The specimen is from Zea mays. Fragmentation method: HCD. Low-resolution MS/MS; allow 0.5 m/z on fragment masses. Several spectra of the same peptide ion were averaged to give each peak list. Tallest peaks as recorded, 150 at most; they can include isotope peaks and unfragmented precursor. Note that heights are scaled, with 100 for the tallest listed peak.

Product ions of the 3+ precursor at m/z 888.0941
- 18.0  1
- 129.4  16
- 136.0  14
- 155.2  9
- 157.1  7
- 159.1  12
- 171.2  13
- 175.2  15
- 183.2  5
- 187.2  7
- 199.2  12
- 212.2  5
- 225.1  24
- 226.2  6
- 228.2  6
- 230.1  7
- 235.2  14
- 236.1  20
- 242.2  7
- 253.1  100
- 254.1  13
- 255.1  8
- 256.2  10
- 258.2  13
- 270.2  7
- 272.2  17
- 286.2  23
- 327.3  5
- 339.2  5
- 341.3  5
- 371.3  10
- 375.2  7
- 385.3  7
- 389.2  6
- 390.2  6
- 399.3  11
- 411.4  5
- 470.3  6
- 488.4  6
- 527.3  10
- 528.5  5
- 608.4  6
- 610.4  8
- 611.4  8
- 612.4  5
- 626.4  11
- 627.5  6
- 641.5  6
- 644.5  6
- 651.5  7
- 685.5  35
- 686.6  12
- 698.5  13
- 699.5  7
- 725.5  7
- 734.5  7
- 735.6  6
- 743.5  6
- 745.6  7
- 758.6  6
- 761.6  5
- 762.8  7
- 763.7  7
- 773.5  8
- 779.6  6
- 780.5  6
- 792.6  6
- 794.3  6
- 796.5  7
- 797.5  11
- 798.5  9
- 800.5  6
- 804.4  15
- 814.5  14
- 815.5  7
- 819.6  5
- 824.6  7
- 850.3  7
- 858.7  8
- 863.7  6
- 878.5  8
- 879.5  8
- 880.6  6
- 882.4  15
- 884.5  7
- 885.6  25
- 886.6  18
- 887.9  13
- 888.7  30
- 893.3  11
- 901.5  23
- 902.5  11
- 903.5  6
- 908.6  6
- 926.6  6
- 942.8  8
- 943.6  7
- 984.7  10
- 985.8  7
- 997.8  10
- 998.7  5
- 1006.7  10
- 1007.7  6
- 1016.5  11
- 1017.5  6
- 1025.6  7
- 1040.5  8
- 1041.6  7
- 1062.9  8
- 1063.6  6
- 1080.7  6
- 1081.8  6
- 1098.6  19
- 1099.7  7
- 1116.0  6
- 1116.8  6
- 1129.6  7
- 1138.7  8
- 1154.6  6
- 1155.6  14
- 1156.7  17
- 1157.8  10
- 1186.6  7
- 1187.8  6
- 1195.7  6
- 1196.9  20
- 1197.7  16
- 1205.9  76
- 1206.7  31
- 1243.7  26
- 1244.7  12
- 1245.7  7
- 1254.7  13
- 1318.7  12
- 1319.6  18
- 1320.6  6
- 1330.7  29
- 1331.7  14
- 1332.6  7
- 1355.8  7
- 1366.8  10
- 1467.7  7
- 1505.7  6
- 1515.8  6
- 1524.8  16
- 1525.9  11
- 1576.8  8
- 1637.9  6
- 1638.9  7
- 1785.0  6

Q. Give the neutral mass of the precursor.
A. Applying (m/z − 1.00728) × 3 yields 2661.260 Da.

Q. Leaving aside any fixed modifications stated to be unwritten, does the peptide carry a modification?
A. Nope.

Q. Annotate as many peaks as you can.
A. 175.2: y_1 +R | 272.2: y_2 +P | 385.3: y_3 +L | 685.5: y_6 +GNE | 800.5: y_7 +D | 901.5: y_8 +T | 1016.5: y_9 +D | 1129.6: y_10 +L | 1186.6: y_11 +G | 1243.7: y_12 +G | 1330.7: y_13 +S | 1467.7: y_14 +H | 734.5: y_14^2 | 1524.8: y_15 +G | 1637.9: y_16 +L | 819.6: y_16^2 | 1785.0: y_17 +F | 893.3: y_17^2 | 942.8: y_18^2 +V | 1006.7: y_19^2 +Q | 1205.9: y_23^2 | 804.4: y_23^3 | 253.1: b_2 +DH | 878.5: b_8 | 1025.6: b_9 +F | 1138.7: b_10 +L | 1195.7: b_11 +G | 610.4: y_5-18 | 611.4: y_5-17 | 235.2: b_2-18 | 389.2: b_4-18 | 225.1: a_2 | 882.4: parent-18^3 | 686.6: y_6 isotope | 902.5: y_8 isotope | 1017.5: y_9 isotope | 1187.8: y_11 isotope | 1331.7: y_13 isotope | 1525.9: y_15 isotope | 1638.9: y_16 isotope

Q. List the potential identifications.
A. DHPGMIQVFLGHSGGLDTDGNELPR, probability 99%

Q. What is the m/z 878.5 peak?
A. That's b_8 at m/z 878.5, in other words the first 8 residues (DHPGMIQV), charge 1+.

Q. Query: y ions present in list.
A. y1, y2, y3, y6, y7, y8, y9, y10, y11, y12, y13, y14, y15, y16, y17, y18, y19 and y23.

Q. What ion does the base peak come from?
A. That's b_2 at m/z 253.1, in other words the first 2 residues (DH), charge 1+.

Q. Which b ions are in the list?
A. b2, b8, b9, b10 and b11.